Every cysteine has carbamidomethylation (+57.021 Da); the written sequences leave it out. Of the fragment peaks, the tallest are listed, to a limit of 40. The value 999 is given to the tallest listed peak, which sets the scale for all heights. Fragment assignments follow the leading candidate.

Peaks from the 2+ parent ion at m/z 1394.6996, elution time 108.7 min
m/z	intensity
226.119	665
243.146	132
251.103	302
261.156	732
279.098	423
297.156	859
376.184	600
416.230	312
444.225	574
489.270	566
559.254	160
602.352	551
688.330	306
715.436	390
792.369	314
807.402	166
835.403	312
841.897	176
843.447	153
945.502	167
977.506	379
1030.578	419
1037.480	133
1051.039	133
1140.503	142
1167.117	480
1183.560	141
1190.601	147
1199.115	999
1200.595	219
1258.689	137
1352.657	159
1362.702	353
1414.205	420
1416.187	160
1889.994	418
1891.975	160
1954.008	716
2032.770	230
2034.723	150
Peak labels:
261.156 y2
376.184 y3
489.270 y4
602.352 y5
715.436 y6
1030.578 y9
1258.689 y11
1954.008 y18
977.506 y18++
1051.039 y19++
1199.115 y22++
279.098 b2
688.330 b6
835.403 b7
1183.560 b11
1037.480 b19++
243.146 y2-H2O
1889.994 y18-CH4SO
945.502 y18-CH4SO++
1167.117 y22-CH4SO++
1190.601 y22-NH3++
251.103 a2
807.402 a7
1362.702 precursor-CH4SO++
226.119 PQ internal
297.156 PQA internal
444.225 PQAF internal
Possible sequences:
1. DYIPQAFPGGHSM[+15.9949]ILDSEVLLIDNK, probability 0.99
Modified residues: oxidation on M13
Theoretical neutral mass: 2787.3789 Da
Precursor mass error: +2.0 ppm
Intensity explained: 80%
Cleavages seen: 12 of 24
Precursor neutral mass: 2787.385 Da
Residues the ladder does not order: D1-Y2, P4-A6, P8-H11, S12-I14, L15-D16, S17-V19, N24-K25

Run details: Species: Homo sapiens. Sample details: treatment: SP1 motif DNA; method: label-free; digestion: trypsin and LysC. The digesting enzyme was trypsin. Fragmentation = HCD.